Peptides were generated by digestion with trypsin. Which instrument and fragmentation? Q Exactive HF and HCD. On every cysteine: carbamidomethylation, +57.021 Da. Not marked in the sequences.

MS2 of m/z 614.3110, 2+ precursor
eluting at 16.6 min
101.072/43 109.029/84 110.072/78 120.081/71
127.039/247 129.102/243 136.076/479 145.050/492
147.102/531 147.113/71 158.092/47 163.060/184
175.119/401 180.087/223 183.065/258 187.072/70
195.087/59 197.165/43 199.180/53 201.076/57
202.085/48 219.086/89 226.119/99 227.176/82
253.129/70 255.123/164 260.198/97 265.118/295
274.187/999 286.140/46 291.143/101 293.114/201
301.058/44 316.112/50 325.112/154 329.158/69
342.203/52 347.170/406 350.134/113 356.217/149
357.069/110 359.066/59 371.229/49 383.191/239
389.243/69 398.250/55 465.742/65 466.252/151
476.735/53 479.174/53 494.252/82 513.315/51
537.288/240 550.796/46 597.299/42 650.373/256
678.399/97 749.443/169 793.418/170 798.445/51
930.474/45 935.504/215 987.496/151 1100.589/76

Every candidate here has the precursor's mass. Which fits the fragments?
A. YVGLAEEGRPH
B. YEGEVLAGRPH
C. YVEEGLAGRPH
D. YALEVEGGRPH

B
Matches (b and y ions) = 2 for A, 9 for B, 4 for C and 2 for D.

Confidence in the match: 99%
Annotation: Y immonium (136.076) | a2 (265.118) | y6 (650.373) | y5 (537.288) | y9 (935.504) | b2 (293.114) | y7 (749.443) | y4 (466.252) | b3 (350.134) | H immonium (110.072) | y2 (253.129) | LAGR internal (398.250) | b4 (479.174) | EVL internal (342.203) | EGE internal (316.112) | GEV internal (286.140)